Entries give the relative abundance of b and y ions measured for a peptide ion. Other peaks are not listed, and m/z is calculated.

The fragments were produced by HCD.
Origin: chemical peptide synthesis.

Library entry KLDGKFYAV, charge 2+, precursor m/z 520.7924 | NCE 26
118.086 [0.19] y1
189.123 [0.45] y2
242.186 [0.24] b2
352.187 [0.07] y3
357.213 [0.16] b3
414.235 [0.05] b4
426.734 [0.29] b7²⁺
462.253 [0.77] b8²⁺
499.255 [0.04] y4
542.330 [0.20] b5
627.350 [0.04] y5
684.372 [0.25] y6
689.398 [0.17] b6
799.398 [1.00] y7
852.461 [0.40] b7
912.483 [0.85] y8
923.499 [0.25] b8

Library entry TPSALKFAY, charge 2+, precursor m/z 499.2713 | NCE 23
182.081 [0.30] y1
199.108 [0.36] b2
253.118 [0.08] y2
286.140 [0.05] b3
357.177 [0.07] b4
400.221 [0.08] y7²⁺
408.734 [0.19] b8²⁺
448.747 [1.00] y8²⁺
470.261 [0.06] b5
528.282 [0.09] y4
598.356 [0.04] b6
641.366 [0.15] y5
712.403 [0.07] y6
745.424 [0.05] b7
799.435 [0.33] y7
816.461 [0.17] b8
896.488 [0.02] y8

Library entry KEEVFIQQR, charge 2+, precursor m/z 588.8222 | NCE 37
175.119 [1.00] y1
258.145 [0.11] b2
303.178 [0.10] y2
387.187 [0.09] b3
431.236 [0.19] y3
486.256 [0.06] b4
544.320 [0.30] y4
691.389 [0.76] y5
790.457 [0.52] y6
919.500 [0.89] y7
1048.542 [0.88] y8

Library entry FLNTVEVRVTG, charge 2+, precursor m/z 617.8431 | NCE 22
177.087 [0.11] y2
261.160 [0.45] b2
276.155 [0.03] y3
375.203 [0.22] b3
432.257 [0.20] y4
476.250 [0.20] b4
480.269 [0.07] b8²⁺
487.767 [0.20] y9²⁺
529.803 [0.15] b9²⁺
531.325 [0.21] y5
544.309 [0.05] y10²⁺
575.319 [0.22] b5
580.327 [0.29] b10²⁺
660.367 [1.00] y6
704.361 [0.07] b6
759.436 [0.45] y7
803.430 [0.04] b7
860.484 [0.32] y8
959.531 [0.06] b8
974.527 [0.77] y9
1058.599 [0.11] b9
1087.611 [0.04] y10

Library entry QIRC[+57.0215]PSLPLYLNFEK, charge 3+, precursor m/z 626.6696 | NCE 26
147.113 [0.05] y1
242.150 [0.02] b2
276.155 [0.01] y2
328.171 [0.01] b5²⁺
371.687 [0.14] b6²⁺
423.224 [0.02] y3
428.229 [0.08] b7²⁺
476.755 [0.10] b8²⁺
512.279 [1.00] y8²⁺
533.297 [0.02] b9²⁺
537.267 [0.07] y4
558.282 [0.02] b4
568.821 [0.02] y9²⁺
614.829 [0.02] b10²⁺
650.351 [0.11] y5
728.392 [0.01] b12²⁺
742.366 [0.16] b6
813.414 [0.32] y6
818.929 [0.03] y13²⁺
855.451 [0.62] b7
926.498 [0.12] y7
1023.551 [0.68] y8
1065.587 [0.01] b9
1136.635 [0.02] y9

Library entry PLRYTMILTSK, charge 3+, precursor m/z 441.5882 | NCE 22
147.113 [0.12] y1
184.126 [0.01] b3²⁺
211.144 [0.03] b2
224.642 [0.10] y4²⁺
234.145 [0.16] y2
265.658 [0.03] b4²⁺
281.184 [0.12] y5²⁺
316.182 [0.31] b5²⁺
335.193 [0.38] y3
346.704 [0.04] y6²⁺
367.245 [0.03] b3
381.702 [0.44] b6²⁺
397.228 [0.02] y7²⁺
438.244 [0.39] b7²⁺
448.277 [1.00] y4
494.786 [0.11] b8²⁺
530.309 [0.04] b4
545.310 [0.07] b9²⁺
556.810 [0.27] y9²⁺
561.361 [0.56] y5
588.826 [0.01] b10²⁺
613.352 [0.83] y10²⁺
631.356 [0.22] b5
692.401 [0.16] y6
762.397 [0.63] b6
875.481 [0.23] b7
988.565 [0.03] b8

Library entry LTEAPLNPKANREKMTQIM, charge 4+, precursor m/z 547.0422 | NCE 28
150.058 [0.25] y1
215.139 [0.45] b2
263.142 [0.10] y2
344.182 [0.04] b3
415.219 [0.05] b4
518.768 [0.05] y8²⁺
520.938 [0.02] y13³⁺
565.307 [0.08] b15³⁺
590.983 [1.00] y15³⁺
598.989 [0.04] b16³⁺
614.662 [0.70] y16³⁺
641.675 [0.05] b17³⁺
657.677 [0.71] y17³⁺
679.370 [0.03] b18³⁺
691.359 [0.64] y18³⁺
723.881 [0.19] y12²⁺
780.903 [0.08] y13²⁺
837.445 [0.05] y14²⁺
847.456 [0.09] b15²⁺
885.971 [0.46] y15²⁺
921.490 [0.20] y16²⁺
962.009 [0.04] b17²⁺

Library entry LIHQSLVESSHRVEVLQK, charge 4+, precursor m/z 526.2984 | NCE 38
147.113 [0.74] y1
275.171 [0.32] y2
290.166 [0.13] b5²⁺
364.234 [0.66] b3
388.255 [0.29] y3
487.324 [0.16] y4
492.293 [0.27] b4
504.801 [0.19] y8²⁺
548.317 [0.21] y9²⁺
579.325 [1.00] b5
580.320 [0.30] y15³⁺
591.833 [0.60] y10²⁺
656.354 [0.91] y11²⁺
692.409 [0.50] b6
705.889 [0.27] y12²⁺
791.477 [0.06] b7
805.947 [0.04] y14²⁺
871.536 [0.05] y7

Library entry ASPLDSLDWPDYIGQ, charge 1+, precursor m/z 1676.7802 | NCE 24
480.245 [0.01] y4
684.356 [0.04] b7
692.325 [1.00] y6
799.383 [0.08] b8
878.404 [0.43] y7
985.463 [0.66] b9
993.431 [0.15] y8
1082.515 [0.04] b10
1106.515 [0.04] y9
1193.547 [0.06] y10
1197.542 [0.08] b11
1308.574 [0.02] y11
1360.606 [0.27] b12
1473.690 [0.79] b13
1518.711 [0.27] y13
1530.711 [0.16] b14

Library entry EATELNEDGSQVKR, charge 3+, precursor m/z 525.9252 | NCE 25
175.119 [0.02] y1
201.087 [0.07] b2
302.135 [0.01] b3
303.214 [0.01] y2
337.701 [0.07] y6²⁺
395.214 [0.10] y7²⁺
459.736 [0.18] y8²⁺
516.757 [1.00] y9²⁺
573.299 [0.85] y10²⁺
637.820 [0.27] y11²⁺
674.394 [0.03] y6
688.344 [0.30] y12²⁺
723.863 [0.03] y13²⁺
789.421 [0.02] y7

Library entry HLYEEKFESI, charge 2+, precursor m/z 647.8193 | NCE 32
110.071 [0.79] imm. H
132.102 [0.11] y1
219.134 [0.22] y2
251.150 [1.00] b2
348.177 [0.03] y3
400.701 [0.02] b6²⁺
414.214 [0.13] b3
474.235 [0.12] b7²⁺
495.245 [0.03] y4
538.756 [0.14] b8²⁺
543.256 [0.13] b4
582.272 [0.05] b9²⁺
623.340 [0.09] y5
672.299 [0.34] b5
752.383 [0.10] y6
800.394 [0.14] b6
881.425 [0.04] y7
947.462 [0.04] b7
1044.488 [0.28] y8
1076.505 [0.05] b8
1157.573 [0.10] y9

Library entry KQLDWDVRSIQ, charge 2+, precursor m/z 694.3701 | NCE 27
257.161 [0.11] b2
370.245 [0.12] b3
485.272 [0.24] b4
503.294 [0.21] y4
602.362 [0.34] y5
630.323 [0.10] y10²⁺
671.351 [0.06] b5
717.389 [0.27] y6
786.378 [0.16] b6
885.446 [0.08] b7
903.468 [0.56] y7
1018.495 [0.53] y8
1131.579 [1.00] y9
1259.638 [0.42] y10

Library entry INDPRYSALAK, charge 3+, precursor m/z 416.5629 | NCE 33
147.113 [0.43] y1
218.150 [0.25] y2
228.134 [0.07] b2
331.234 [0.03] y3
343.161 [0.06] b3
402.271 [0.01] y4
453.264 [1.00] y8²⁺
489.303 [0.02] y5
567.799 [0.06] y10²⁺
652.366 [0.03] y6
905.520 [0.03] y8
917.448 [0.06] b8